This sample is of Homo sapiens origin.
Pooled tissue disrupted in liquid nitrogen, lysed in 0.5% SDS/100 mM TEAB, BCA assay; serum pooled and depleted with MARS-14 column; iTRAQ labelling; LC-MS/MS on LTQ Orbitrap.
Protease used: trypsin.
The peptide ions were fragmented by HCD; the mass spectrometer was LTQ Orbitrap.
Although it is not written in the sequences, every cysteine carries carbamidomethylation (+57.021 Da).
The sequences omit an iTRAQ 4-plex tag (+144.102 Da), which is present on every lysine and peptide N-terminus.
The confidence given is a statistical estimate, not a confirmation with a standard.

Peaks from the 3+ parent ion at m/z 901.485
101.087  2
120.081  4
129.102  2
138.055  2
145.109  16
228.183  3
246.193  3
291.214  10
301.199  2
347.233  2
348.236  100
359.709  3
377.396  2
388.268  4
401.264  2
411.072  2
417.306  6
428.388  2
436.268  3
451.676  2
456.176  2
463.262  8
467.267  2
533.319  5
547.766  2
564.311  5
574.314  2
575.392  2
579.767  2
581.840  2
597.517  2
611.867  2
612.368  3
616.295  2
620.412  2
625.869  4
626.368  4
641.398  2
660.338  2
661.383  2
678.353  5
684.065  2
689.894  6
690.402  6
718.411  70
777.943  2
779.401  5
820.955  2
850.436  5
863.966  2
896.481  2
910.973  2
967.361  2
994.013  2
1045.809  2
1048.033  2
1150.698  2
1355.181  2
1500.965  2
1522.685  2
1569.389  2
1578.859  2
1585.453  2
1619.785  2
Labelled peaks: y1 +K (291.214), y2 +G (348.236), y3 +D (463.262), y4 +T (564.311), y5 +N (678.353), y6 +T (779.401), y7 +A (850.436), b1 +K (417.306), b3 +WD (718.411), b3 2+ (359.709), b6 2+ +PYK (625.869), b7 2+ +Q (689.894), y5-H2O (660.338), a2 (575.392), KQ internal (401.264), YK internal (436.268), PYK internal (533.319), PYKQ internal (661.383), imm F (120.081), whole tag (145.109), b6 2+ 13C (626.368), b7 2+ 13C (690.402)
Call: KWDPYKQGFGNVATNTDGK
Conf.: 0.99
Molecular formula: C111[13C]12H188N30[15N]4O34; Calculated monoisotopic mass: 2701.4311 Da; Share of listed intensity explained: 77%; Backbone bonds with an ion: 11 of 18; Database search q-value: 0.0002; Neutral mass: 2701.433 Da; Residues the ladder does not order: W2-D3, P4-K6, G8-V12